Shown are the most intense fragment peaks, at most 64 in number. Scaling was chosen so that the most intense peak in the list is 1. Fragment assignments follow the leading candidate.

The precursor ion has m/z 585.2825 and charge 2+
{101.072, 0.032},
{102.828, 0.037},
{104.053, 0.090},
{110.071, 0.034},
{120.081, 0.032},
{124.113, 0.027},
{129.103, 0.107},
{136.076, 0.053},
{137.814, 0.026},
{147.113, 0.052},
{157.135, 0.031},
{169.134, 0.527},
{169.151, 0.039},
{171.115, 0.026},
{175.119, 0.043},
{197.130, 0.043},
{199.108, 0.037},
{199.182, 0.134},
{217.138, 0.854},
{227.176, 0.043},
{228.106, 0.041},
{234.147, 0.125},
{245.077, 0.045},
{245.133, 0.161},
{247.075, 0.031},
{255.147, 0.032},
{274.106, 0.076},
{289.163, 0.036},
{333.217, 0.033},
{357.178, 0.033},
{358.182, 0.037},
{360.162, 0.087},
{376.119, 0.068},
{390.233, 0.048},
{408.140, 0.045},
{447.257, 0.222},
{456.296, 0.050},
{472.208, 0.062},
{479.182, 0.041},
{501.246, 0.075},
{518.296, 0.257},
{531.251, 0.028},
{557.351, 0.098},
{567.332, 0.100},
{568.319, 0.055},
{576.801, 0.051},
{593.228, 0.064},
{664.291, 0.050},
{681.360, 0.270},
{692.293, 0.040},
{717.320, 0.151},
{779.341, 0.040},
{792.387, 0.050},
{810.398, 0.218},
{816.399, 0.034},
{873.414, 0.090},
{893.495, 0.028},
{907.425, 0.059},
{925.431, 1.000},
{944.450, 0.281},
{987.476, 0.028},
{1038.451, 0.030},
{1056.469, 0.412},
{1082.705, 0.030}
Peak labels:
* 147.113 = y1 +K
* 234.147 = y2 +S
* 333.217 = y3 +V
* 390.233 = y4 +G
* 447.257 = y5 +G
* 518.296 = y6 +A
* 681.360 = y7 +Y
* 810.398 = y8 +E
* 925.431 = y9 +D
* 1056.469 = y10 +M
* 245.133 = b2 +IM
* 360.162 = b3 +D
* 129.103 = y1-18
* 792.387 = y8-18
* 907.425 = y9-18
* 1038.451 = y10-18
* 217.138 = a2
* 245.077 = internal-DE
* 247.075 = internal-MD
* 376.119 = internal-MDE
* 408.140 = internal-DEY
* 479.182 = internal-DEYA
* 104.053 = imm(M)
* 136.076 = imm(Y)
Call: IMDEYAGGVSK 99%
Calculated mass: 1168.5434 Da
Error: +6.0 ppm
Bonds covered: 10 of 10

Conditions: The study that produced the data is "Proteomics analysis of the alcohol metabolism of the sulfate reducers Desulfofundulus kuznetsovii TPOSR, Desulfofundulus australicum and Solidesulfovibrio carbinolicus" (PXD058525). The sample: material: cells; genotype: wild type; treatment: electron donor: methanol; dose: 20 mM; medium: sulfate basal medium with cobalt and vitamin B12; time: mid-exponential phase. Digested with trypsin. MS/MS on Orbitrap Exploris 480, fragmentation by HCD.